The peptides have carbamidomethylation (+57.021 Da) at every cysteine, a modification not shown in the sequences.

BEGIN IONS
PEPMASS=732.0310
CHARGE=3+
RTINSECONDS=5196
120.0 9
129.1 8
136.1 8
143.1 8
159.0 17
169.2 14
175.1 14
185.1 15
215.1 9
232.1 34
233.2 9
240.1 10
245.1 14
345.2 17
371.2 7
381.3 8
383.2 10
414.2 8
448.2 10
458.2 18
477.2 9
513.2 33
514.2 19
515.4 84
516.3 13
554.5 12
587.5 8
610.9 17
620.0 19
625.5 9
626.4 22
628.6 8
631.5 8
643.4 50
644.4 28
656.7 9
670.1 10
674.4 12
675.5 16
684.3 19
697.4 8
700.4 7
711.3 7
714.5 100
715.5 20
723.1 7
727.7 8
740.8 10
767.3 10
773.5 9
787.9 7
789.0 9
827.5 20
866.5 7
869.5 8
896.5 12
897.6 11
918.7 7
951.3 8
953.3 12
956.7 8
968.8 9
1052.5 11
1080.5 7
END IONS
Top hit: SAETGHPASDVADEIAQGLIGR (0.99)
Modified residues: none
Calculated mass: 2193.0662 Da
Matched intensity: 54%
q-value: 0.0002
Precursor neutral mass: 2193.071 Da
Peak annotations:
- b2, 159.0
- y1, 175.1
- y2-17, 215.1
- y2, 232.1
- y3, 345.2
- b4-18, 371.2
- y8^2, 414.2
- y4, 458.2
- b10^2, 477.2
- y5, 515.4
- y5 isotope, 516.3
- b13-18^2, 610.9
- b13^2, 620.0
- y6, 643.4
- b14^2, 684.3
- y7-17, 697.4
- y7, 714.5
- y7 isotope, 715.5
- b15^2, 740.8
- y8, 827.5
- b10, 953.3
- y9, 956.7
- b11, 1052.5

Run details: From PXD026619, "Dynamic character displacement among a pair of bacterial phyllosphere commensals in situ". The study's record names Rhizobium sp. Leaf68 and Sphingomonas sp. Leaf257. enzyme=trypsin. These are HCD spectra acquired on Orbitrap Fusion. MS2 resolution: low (0.5 m/z tolerance).